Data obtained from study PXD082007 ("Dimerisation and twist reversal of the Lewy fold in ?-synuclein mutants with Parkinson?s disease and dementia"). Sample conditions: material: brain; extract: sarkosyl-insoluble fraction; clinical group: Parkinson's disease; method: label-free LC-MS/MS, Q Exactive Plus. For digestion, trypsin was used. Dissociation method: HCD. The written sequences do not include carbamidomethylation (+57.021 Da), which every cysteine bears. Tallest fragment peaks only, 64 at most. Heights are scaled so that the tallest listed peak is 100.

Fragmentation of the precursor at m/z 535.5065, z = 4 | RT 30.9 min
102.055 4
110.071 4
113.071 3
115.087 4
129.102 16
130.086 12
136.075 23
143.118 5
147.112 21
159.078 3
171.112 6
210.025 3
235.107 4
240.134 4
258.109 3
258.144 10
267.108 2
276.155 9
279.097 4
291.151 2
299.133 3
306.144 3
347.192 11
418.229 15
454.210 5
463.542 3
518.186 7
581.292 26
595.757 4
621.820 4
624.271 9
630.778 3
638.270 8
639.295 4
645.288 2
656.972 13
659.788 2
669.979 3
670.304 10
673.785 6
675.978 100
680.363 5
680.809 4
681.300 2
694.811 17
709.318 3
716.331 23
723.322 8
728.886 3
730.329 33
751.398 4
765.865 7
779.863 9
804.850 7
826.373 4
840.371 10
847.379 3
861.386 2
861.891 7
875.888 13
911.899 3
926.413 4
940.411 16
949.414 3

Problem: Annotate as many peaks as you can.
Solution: 147.112 y1, 276.155 y2, 347.192 y3, 418.229 y4, 581.292 y5, 291.151 y5++, 680.363 y6, 751.398 y7, 656.972 y17+++, 675.978 y18+++, 171.112 b2, 630.778 b11++, 694.811 b12++, 463.542 b12+++, 730.329 b13++, 779.863 b14++, 861.386 b15++, 129.102 y1-H2O, 130.086 y1-NH3, 258.144 y2-H2O, 840.371 b8-NH3, 143.118 a2, 235.107 int(YA), 306.144 int(YAA), 102.055 E immonium, 136.075 Y immonium

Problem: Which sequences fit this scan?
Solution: IGGSERCPRCSQAVYAAEK (confidence 0.99)

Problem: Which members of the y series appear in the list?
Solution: y1, y2, y3, y4, y5, y6, y7, y17 and y18.